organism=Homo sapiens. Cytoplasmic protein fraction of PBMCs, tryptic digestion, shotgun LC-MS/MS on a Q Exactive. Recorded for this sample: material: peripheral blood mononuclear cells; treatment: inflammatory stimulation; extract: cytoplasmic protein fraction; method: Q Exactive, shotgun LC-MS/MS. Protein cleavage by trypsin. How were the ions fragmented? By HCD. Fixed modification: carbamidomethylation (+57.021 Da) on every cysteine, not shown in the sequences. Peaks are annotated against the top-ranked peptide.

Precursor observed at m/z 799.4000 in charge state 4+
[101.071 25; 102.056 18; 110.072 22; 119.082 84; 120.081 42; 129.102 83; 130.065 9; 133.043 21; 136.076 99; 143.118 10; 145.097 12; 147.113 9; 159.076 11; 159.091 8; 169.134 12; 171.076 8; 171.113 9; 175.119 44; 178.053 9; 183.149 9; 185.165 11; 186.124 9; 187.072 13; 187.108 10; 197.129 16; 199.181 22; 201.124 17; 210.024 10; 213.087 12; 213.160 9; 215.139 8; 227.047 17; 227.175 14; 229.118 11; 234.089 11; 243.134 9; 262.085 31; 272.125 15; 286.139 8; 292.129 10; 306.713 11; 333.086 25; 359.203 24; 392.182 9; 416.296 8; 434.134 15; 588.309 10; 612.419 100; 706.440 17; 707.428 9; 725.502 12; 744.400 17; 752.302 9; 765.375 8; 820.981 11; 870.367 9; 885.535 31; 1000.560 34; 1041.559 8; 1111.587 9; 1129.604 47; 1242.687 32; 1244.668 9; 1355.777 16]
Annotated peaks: immonium Q at 101.071 | immonium E at 102.056 | immonium C(cam) at 133.043 | immonium Y at 136.076 | y(1) at 175.119 | a(2) at 234.089 | b(2) at 262.085 | int GDV at 272.125 | y(5) 2+ at 306.713 | int CGD at 333.086 | y(3) at 416.296 | b(4) at 434.134 | y(5) at 612.419 | y(6) at 725.502 | b(15) 2+ at 870.367 | y(7) at 885.535 | y(8) at 1000.560 | y(9)-H2O at 1111.587 | y(9) at 1129.604 | y(10) at 1242.687 | y(11) at 1355.777
Putative peptide: TCGDVLDNLKGDCYQVLIEDCIPVLKR with an M+1 precursor (strong)
Molecular formula: C136H225N37O45S3
Explained intensity: 48%
Bond coverage: 12 of 26
Protein: Spermine synthase (SMS, P52788)
Taxon: Homo sapiens
Observed mass: 3193.571 Da (M+1 peak)
Order not fixed by the main ion series: T1-C2, G3-D4, V5-Q15, P23-V24, L25-K26